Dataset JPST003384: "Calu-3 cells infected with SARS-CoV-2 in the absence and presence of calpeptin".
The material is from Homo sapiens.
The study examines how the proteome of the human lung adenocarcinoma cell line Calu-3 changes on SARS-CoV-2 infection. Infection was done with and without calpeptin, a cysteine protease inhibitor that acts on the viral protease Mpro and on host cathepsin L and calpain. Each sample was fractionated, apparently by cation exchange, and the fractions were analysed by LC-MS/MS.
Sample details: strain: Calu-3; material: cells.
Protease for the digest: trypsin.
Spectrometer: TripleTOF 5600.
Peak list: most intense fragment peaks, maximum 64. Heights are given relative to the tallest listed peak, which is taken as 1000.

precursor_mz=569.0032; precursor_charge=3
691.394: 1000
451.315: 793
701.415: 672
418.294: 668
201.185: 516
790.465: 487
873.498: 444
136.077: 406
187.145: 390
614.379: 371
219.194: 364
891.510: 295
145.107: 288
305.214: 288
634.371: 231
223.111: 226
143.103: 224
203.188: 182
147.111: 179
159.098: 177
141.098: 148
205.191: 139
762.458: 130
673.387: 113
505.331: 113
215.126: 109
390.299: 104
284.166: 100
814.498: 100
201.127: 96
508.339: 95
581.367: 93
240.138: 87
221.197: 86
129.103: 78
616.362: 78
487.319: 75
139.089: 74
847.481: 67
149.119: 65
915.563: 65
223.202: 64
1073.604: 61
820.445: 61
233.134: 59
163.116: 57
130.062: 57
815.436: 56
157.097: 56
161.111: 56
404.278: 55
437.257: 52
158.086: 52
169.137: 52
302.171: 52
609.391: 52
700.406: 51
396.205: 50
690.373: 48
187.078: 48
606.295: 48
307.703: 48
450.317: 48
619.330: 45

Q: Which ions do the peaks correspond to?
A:
451.32 → y(1) +K(itraq8)
614.38 → y(2) +Y
701.42 → y(3) +S
814.50 → y(4) +I
915.56 → y(5) +T
418.29 → b(1) +(itraq8)-L
505.33 → b(2) +S
634.37 → b(3) +E
691.39 → b(4) +G
790.47 → b(5) +V
891.51 → b(6) +T
487.32 → b(2)-H2O
616.36 → b(3)-H2O
673.39 → b(4)-H2O
873.50 → b(6)-H2O
1073.60 → b(8)-H2O
390.30 → a(1)
129.10 → int GV-CO
157.10 → int GV
302.17 → int TIS
136.08 → imm Y
305.21 → intact tag

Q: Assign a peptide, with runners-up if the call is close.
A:
1. (itraq8)-LSEGVTISYK(itraq8): 0.99

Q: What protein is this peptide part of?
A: Integrin beta-1 (ITGB1, P05556), residues 389 to 398.

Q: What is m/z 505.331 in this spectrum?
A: That's b(2) at m/z 505.331, in other words the first 2 residues (LS), charge 1+.